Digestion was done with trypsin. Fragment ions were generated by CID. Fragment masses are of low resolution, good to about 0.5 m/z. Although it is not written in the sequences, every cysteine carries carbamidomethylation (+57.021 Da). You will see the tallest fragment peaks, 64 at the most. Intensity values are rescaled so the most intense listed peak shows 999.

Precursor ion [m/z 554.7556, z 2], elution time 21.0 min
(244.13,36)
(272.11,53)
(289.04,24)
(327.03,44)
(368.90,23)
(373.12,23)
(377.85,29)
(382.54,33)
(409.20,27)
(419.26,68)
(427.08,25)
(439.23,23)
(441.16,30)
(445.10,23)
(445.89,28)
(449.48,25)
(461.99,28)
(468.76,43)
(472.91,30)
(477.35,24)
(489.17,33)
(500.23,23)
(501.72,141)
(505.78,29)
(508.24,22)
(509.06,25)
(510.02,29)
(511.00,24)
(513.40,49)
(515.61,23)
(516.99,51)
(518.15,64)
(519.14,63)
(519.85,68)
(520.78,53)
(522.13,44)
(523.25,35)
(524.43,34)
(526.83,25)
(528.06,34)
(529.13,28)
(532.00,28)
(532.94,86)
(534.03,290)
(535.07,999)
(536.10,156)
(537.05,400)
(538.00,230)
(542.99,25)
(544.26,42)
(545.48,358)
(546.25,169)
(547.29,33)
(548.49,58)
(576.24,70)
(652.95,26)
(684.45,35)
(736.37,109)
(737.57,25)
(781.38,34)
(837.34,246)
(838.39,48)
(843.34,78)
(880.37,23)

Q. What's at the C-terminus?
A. Arginine, written R.

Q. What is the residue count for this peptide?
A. Number of residues: 10.

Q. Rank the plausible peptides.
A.
  DGVTCSTVNR [very high]

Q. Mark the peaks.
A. [(289.04, "y2"), (489.17, "y4"), (576.24, "y5"), (736.37, "y6"), (837.34, "y7"), (373.12, "b4"), (244.13, "a3"), (545.48, "prec-H2O²⁺"), (838.39, "y7 isotope")]

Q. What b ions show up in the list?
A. b4.

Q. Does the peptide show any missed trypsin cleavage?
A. None were missed.

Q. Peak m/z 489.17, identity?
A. You are looking at y4 at m/z 489.17, which corresponds to the last 4 residues (TVNR), charge 1+.